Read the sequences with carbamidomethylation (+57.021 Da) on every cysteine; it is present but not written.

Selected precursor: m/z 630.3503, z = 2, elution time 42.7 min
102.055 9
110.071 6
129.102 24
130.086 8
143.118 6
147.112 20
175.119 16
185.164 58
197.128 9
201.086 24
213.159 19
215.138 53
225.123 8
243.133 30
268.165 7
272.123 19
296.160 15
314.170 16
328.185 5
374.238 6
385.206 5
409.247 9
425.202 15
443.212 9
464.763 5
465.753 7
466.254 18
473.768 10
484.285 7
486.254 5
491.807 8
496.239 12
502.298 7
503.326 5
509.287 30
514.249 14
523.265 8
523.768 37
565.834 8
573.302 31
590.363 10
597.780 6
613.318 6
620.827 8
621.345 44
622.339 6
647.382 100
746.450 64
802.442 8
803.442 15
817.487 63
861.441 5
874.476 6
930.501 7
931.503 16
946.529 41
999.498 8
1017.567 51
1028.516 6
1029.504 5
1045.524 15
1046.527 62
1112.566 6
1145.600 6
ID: ELAEAVGSTVKR
ID confidence: 0.99
Next best: none in contention
Modified residues: none; Molecular formula: C53H94N16O19; Calculated mass: 1258.6881 Da; Error: -1.6 ppm; Share of listed intensity explained: 60%; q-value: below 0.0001; Neutral mass: 1258.686 Da
Annotated peaks:
m/z 102.055: a1
m/z 175.119: y1
m/z 201.086: int(AE)
m/z 215.138: a2
m/z 225.123: b2-H2O
m/z 243.133: b2
m/z 272.123: int(AEA)
m/z 296.160: b3-H2O
m/z 314.170: b3
m/z 385.206: int(LAEA)
m/z 409.247: y8++
m/z 425.202: b4-H2O
m/z 443.212: b4
m/z 464.763: y9-H2O++
m/z 473.768: y9++
m/z 486.254: a5
m/z 496.239: b5-H2O
m/z 503.326: y4
m/z 509.287: y10++
m/z 514.249: b5
m/z 565.834: y11++
m/z 590.363: y5
m/z 613.318: b6
m/z 621.345: precursor-H2O++
m/z 647.382: y6
m/z 746.450: y7
m/z 817.487: y8
m/z 946.529: y9
m/z 1017.567: y10

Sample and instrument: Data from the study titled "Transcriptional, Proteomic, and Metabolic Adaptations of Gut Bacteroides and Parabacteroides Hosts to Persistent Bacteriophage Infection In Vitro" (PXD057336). The proteins were cleaved with trypsin. Instrument: Orbitrap Exploris 480 (fragmentation by HCD).